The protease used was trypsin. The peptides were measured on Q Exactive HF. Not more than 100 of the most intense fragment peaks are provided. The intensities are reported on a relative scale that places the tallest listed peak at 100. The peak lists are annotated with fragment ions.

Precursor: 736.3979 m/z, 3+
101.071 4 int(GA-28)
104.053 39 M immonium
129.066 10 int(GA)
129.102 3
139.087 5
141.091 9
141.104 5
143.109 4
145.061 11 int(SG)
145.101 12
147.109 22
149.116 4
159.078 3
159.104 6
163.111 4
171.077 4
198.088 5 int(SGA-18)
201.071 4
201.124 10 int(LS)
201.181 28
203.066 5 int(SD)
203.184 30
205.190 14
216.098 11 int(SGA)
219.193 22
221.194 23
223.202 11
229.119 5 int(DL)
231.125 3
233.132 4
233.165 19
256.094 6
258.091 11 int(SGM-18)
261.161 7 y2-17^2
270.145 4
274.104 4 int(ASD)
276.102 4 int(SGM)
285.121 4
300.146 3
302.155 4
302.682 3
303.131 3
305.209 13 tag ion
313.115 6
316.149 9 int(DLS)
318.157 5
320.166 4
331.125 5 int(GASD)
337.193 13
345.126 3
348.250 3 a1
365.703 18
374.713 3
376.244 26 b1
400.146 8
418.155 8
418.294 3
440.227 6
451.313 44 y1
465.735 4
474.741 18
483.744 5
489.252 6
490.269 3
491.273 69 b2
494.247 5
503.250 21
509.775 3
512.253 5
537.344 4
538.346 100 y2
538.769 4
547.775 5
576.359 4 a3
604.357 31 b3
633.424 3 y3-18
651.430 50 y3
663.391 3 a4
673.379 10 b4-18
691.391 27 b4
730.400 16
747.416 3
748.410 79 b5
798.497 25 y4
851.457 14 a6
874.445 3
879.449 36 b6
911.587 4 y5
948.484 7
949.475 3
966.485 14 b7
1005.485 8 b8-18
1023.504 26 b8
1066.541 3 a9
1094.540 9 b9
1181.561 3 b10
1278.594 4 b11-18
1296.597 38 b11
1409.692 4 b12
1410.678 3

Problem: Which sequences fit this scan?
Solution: [+304.2054]-ADLSGMSGASDLFISK[+304.2054] (99%)

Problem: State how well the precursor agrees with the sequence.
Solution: m/z (calc) = 736.3994; error = -2.1 ppm.

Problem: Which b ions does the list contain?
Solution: b1, b2, b3, b4, b5, b6, b7, b8, b9, b10, b11 and b12.